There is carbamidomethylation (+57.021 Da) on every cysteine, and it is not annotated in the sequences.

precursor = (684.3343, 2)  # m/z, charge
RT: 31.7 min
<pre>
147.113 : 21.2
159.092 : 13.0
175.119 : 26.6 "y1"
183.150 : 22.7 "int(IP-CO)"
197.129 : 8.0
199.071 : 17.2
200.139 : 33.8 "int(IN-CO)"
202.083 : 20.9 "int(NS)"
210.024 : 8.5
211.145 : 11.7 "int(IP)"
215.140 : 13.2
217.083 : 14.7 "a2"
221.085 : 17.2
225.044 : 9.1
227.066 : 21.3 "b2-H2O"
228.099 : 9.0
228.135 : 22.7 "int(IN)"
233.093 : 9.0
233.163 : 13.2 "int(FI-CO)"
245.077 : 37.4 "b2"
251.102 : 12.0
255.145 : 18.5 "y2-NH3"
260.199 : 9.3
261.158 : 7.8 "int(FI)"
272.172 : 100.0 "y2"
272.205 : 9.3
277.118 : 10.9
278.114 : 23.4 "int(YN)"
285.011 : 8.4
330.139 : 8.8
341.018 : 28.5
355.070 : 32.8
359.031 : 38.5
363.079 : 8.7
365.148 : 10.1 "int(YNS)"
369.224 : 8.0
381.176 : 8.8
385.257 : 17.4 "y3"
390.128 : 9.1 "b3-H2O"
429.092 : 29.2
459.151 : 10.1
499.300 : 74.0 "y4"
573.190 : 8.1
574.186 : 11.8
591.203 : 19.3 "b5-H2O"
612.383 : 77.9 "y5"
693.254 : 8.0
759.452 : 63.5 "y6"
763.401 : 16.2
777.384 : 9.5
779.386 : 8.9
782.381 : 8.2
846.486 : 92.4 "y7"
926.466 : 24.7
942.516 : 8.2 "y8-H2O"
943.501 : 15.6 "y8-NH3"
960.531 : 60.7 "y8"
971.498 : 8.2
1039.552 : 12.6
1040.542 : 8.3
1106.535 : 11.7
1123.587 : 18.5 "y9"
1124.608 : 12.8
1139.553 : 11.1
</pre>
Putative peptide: EDYNSFINIPR, 0.99
Mods: none | Precursor mass error: +1.7 ppm | Share of listed intensity explained: 62% | Backbone bonds with an ion: 9 of 10 | Order not fixed by the main ion series: E1-D2

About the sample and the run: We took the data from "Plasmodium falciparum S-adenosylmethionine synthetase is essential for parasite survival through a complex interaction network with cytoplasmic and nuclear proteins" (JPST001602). Peptides were generated by digestion with trypsin. Fragmented using HCD.